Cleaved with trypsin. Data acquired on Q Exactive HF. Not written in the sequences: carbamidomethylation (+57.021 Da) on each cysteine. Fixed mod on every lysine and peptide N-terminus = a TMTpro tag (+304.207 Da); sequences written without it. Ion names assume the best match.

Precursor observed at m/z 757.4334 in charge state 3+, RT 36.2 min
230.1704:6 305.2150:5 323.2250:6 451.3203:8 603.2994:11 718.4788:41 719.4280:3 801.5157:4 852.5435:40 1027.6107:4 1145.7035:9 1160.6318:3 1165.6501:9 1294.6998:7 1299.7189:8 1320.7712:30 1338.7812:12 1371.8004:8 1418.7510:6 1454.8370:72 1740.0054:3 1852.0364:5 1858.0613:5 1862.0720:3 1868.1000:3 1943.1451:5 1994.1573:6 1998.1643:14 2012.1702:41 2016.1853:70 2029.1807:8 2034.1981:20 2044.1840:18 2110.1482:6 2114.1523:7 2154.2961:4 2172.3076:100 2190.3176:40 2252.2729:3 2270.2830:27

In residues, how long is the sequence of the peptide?
The peptide is 11 residues long.

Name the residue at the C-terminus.
Lysine (K)

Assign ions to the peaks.
y1 +K = 451.3203, y4 +PGI = 718.4788, y9 = 1418.7510, b2 +KD = 852.5435, b4 +HR = 1145.7035, b6 +PE = 1371.8004, y5-98 = 801.5157, y7-98 = 1027.6107, y9-98 = 1320.7712, b7-98 = 1454.8370, prec = 2270.2830, whole tag = 305.2150

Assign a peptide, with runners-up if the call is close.
KDHRPET(+79.97)PGIK (confidence 99%)

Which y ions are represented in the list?
y1, y4 and y9.

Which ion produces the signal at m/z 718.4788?
For m/z 718.4788, the assignment is y4: the last 4 residues (PGIK), charge 1+.

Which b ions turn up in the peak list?
b2, b4 and b6.

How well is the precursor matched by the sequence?
The calculated m/z equals 757.4328; accordingly, the error equals +0.8 ppm.